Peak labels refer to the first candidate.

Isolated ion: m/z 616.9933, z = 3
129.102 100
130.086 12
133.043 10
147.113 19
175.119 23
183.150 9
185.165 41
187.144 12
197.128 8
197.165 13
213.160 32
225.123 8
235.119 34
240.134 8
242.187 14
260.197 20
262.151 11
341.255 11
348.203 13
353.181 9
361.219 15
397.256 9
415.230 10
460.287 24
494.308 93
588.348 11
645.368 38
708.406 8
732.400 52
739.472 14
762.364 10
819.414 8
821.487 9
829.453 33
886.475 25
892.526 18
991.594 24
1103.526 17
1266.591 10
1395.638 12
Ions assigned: 732.400 [y7]; 185.165 [a2]; 645.368 [y6]; 829.453 [y8]; 213.160 [b2]; 886.475 [y9]; 460.287 [y4]; 175.119 [y1]; 1103.526 [y11]; 361.219 [y3]; 1395.638 [y13]; 262.151 [y2]; 588.348 [y5]; 415.230 [y8++]; 133.043 [imm. C(cam)]; 1266.591 [y12]; 762.364 [y14++]
Best match: VLIKEYGC[Carbamidomethyl]GPSGQVVSR (prob. 0.99)
PTMs: carbamidomethylation on C8; Backbone bonds with an ion: 14 of 16
Likely co-fragmented peptide: KLVAIVDPHIK, 2+, precursor 616.89. Ions: 147.113 [y1]; 242.187 [b2]; 260.197 [y2]; 341.255 [b3]; 397.256 [y3]; 494.308 [y4]; 708.406 [y6]; 739.472 [b7]; 821.487 [y7]; 892.526 [y8]; 991.594 [y9]

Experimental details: Sampled organism(s): Homo sapiens. Experimental condition: clinical group: histologically normal; time: fetal; material: ovary; extract: basic reversed-phase peptide fractionation; method: basic reversed-phase fractionation, LTQ Orbitrap Elite; fraction: 12. The protease here was trypsin. Fragmentation: HCD.